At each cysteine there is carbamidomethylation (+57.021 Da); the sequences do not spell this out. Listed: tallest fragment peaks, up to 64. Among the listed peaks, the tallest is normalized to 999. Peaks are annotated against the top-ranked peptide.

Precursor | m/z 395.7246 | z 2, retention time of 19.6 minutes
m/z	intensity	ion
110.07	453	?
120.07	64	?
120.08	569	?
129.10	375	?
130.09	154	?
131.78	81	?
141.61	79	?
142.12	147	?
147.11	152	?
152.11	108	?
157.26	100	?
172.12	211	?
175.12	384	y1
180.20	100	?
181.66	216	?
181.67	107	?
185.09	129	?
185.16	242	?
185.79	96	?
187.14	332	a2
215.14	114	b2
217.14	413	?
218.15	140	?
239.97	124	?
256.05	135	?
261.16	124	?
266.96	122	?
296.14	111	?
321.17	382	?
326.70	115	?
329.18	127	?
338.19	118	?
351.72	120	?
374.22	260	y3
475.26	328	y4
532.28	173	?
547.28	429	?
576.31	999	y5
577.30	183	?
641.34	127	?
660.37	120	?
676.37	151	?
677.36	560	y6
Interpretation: LTTTAQR
Match probability: 99%
Modified residues: none; Matched intensity: 31%; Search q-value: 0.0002

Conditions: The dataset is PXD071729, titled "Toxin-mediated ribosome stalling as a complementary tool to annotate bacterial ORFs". Sample: Mycobacterium tuberculosis H37Rv. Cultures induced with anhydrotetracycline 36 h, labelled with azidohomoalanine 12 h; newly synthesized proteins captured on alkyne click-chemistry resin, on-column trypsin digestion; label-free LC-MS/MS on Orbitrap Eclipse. Digested with trypsin. Analysis was carried out on Orbitrap Eclipse.